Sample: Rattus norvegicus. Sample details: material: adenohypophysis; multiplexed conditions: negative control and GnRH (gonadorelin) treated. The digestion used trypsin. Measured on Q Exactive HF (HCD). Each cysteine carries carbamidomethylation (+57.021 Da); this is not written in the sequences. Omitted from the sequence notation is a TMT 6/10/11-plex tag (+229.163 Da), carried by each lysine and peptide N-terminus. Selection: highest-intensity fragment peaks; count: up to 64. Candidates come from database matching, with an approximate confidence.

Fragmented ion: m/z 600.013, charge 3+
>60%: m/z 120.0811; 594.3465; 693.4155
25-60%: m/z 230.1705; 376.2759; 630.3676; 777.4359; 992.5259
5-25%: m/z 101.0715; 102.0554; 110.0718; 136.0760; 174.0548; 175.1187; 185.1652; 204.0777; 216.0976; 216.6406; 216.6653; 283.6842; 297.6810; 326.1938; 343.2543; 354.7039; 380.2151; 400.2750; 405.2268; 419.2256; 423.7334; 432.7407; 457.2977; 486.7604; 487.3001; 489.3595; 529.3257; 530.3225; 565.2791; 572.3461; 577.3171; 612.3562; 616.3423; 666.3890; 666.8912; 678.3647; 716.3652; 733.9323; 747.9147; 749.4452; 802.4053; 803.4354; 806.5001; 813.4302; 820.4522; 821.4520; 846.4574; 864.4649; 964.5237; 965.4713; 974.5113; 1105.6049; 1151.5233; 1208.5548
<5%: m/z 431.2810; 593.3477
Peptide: GLETFSQLVW[Dioxidation]K (90%)
Mods: dioxidation on W10
Calculated monoisotopic mass: 1797.0078 Da
Backbone bonds with an ion: 8 of 10
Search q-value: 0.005
From protein: Beta-hexosaminidase subunit alpha (Hexa, Q641X3)
Taxon: Rattus norvegicus
Order not fixed by the main ion series: G1-L2, E3-T4
Peak identities:
376.28 y(1) +K
594.35 y(2) +W[Dioxidation]
693.42 y(3) +V
806.50 y(4) +L
400.28 b(2) +GL
630.37 b(4) +ET
777.44 b(5) +F
864.46 b(6) +S
992.53 b(7) +Q
1105.60 b(8) +L
577.32 y(2)-17
747.91 y(10)-17(2+)
612.36 b(4)-18
846.46 b(6)-18
974.51 b(7)-18
749.45 a(5)
216.10 internal-SQ
101.07 imm. Q
102.06 imm. E
120.08 imm. F
230.17 intact tag